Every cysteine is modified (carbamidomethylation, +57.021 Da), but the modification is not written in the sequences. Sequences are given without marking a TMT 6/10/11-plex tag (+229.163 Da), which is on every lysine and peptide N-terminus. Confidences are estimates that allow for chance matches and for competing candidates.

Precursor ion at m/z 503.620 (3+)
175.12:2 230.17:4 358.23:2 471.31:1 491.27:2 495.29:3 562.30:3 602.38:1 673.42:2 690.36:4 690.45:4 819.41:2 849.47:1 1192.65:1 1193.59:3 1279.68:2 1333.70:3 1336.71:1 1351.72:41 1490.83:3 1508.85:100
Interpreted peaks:
  1508.85 precursor+
  230.17 whole tag
  690.45 y4+
  690.36 b5+
  562.30 b4+
  491.27 b3+
  819.41 b6+
  175.12 y1+
  673.42 y4-NH3+
  1192.65 y9+
  602.38 y3-NH3+
Possible peptides:
#1 SSSAQEASKR, fairly high
Mods: only the fixed ones; Matched intensity: 67%; Bond coverage: 6 of 9; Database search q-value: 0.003; From protein: Delta(3,5)-Delta(2,4)-dienoyl-CoA isomerase, mitochondrial (Ech1, O35459); Protein's organism: Mus musculus; Measured neutral mass: 1507.838 Da; Residues whose order the peaks leave open: A7-K9

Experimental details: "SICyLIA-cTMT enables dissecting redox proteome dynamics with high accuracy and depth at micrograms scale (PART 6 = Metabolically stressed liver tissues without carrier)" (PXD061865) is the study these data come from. The material is from Mus musculus. Sample details: strain: C57BL/6J background; material: liver; tmt channels: wild type and ob/ob mouse livers. For digestion, trypsin was used. The measurements were made on Orbitrap Fusion Lumos. Fragment m/z values are singly charged equivalents where a charge could be assigned, and as recorded otherwise.